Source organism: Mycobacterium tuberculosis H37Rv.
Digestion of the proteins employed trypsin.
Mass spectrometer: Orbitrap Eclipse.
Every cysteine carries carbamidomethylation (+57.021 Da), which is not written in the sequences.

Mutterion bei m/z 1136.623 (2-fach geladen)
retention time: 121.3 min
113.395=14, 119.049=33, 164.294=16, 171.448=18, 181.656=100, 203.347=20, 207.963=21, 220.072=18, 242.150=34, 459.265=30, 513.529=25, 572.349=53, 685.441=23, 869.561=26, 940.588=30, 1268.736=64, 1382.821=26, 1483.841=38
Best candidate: AIGAQYDATINDVALAIIGGGLR - 90%
Formula: C100H166N28O32
Calculated mass: 2271.2223 Da
Cleavages seen: 7 of 22
From protein: Putative diacyglycerol O-acyltransferase Rv3480c (Rv3480c, P9WKA7)
Position in protein: 285-307
Residues whose order the peaks leave open: A1-G3, A4-I10, N11-V13, L15-A16, G19-R23
Annotation:
1268.736 y13
572.349 y6
242.150 b3
940.588 y10
459.265 y5
869.561 y9
685.441 y7